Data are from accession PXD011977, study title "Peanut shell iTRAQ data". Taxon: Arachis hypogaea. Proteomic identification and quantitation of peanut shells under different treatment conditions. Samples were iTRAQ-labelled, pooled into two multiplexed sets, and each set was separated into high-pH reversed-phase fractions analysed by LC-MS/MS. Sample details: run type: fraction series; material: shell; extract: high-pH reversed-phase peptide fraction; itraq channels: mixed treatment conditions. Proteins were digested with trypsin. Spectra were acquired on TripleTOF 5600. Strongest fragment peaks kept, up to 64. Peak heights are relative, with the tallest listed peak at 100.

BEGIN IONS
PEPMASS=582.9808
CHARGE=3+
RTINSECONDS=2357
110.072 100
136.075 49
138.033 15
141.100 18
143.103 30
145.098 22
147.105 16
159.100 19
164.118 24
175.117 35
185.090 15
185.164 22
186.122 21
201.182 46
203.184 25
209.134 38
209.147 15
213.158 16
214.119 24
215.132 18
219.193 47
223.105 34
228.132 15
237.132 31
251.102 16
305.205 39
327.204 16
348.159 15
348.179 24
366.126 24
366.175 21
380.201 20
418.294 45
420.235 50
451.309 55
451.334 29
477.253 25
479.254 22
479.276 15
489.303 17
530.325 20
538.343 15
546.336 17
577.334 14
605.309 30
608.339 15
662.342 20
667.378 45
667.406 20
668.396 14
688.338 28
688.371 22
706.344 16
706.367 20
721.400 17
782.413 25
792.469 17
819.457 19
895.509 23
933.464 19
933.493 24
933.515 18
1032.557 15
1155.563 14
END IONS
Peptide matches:
* HVEIIEMIDHELIR, 99%
Modified residues: none
Error: +4.1 ppm
Intensity explained: 25%
Bond coverage: 10 of 13
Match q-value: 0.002
Residues whose order the peaks leave open: H1-V2, E11-I13
Fragment annotation: 110.07 -> Imm-H | 175.12 -> y1 | 209.13 -> a2 | 237.13 -> b2 | 348.16 -> b3-18 | 366.18 -> b3 | 479.25 -> b4 | 530.33 -> y4 | 667.38 -> y5 | 721.40 -> b6 | 782.41 -> y6 | 895.51 -> y7 | 1155.56 -> y9